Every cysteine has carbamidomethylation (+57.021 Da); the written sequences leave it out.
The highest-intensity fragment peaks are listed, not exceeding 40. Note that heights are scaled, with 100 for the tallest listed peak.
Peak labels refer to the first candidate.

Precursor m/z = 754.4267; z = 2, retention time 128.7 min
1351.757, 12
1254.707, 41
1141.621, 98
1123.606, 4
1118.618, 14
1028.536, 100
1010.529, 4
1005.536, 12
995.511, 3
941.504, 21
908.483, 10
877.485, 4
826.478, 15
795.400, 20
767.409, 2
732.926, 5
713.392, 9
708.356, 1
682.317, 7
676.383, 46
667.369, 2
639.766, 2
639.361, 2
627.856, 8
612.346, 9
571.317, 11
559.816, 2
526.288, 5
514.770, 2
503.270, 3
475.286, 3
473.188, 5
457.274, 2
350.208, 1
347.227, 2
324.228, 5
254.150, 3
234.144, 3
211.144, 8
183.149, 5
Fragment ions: internal PL-CO 183.149, internal PL 211.144, y2 234.144, b2 254.150, internal PLL 324.228, y3 347.227, y4-H2O 457.274, y4 475.286, y9^2+ 514.770, internal PLLSD 526.288, y10^2+ 571.317, y5 612.346, y11^2+ 627.856, y12^2+ 676.383, y6 713.392, y7 826.478, y8 941.504, y9-H2O 1010.529, y9 1028.536, y10-H2O 1123.606, y10 1141.621, y11 1254.707, y12 1351.757
Putative IDs:
1. [Carbamyl]-IPLLSDLTHQISK (80%)
2. other (20%)
Measured neutral mass: 1506.839 Da

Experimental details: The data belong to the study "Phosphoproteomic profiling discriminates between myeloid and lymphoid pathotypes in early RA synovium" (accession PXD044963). Material from Homo sapiens was analysed. Sample details: material: synovial tissue biopsy; clinical group: rheumatoid arthritis, lymphoid pathotype; treatment: none (treatment-naive); extract: total proteome. Cleaved with trypsin. Mass spectrometer: Q Exactive.